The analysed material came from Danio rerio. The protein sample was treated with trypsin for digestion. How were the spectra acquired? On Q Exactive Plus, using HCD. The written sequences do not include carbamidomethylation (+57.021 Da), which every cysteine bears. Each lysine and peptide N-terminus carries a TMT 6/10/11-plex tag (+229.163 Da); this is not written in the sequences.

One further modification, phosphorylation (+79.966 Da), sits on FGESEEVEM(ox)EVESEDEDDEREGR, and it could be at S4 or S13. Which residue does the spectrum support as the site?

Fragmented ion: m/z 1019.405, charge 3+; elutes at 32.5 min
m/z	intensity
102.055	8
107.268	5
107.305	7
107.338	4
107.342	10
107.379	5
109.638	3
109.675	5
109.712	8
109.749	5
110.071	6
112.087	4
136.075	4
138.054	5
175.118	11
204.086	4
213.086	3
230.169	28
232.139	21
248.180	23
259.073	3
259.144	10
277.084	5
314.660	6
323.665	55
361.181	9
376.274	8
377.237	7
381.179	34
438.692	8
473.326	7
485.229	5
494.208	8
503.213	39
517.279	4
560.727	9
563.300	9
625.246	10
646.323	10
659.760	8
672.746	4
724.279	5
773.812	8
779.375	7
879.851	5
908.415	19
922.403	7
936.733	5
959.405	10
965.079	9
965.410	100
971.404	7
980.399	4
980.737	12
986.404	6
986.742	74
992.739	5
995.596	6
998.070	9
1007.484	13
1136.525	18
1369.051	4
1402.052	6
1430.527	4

A modification at S13 accounts for b6 at 908.415, b7 at 1007.484 and b8 at 1136.525, whereas one at S4 does not. Result: site S13, FGESEEVEM(ox)EVES(ph)EDEDDEREGR.

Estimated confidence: 0.99
Annotated peaks:
m/z 175.12: y1
m/z 232.14: y2
m/z 361.18: y3
m/z 517.28: y4
m/z 259.14: y4^2
m/z 646.32: y5
m/z 323.67: y5^2
m/z 381.18: y6^2
m/z 438.69: y7^2
m/z 503.21: y8^2
m/z 560.73: y9^2
m/z 625.25: y10^2
m/z 377.24: b1
m/z 563.30: b3
m/z 779.38: b5
m/z 908.42: b6
m/z 1007.48: b7
m/z 1136.53: b8
m/z 314.66: y5-H2O^2
m/z 494.21: y8-H2O^2
m/z 659.76: y11-H3PO4^2
m/z 724.28: y12-H3PO4^2
m/z 773.81: y13-H3PO4^2
m/z 986.74: p-H3PO4^3
m/z 998.07: p-CH4SO^3
m/z 259.07: int. EM(ox)-H2O
m/z 277.08: int. EM(ox)
m/z 102.06: Imm-E
m/z 112.09: Imm-R-NH3
m/z 230.17: intact tag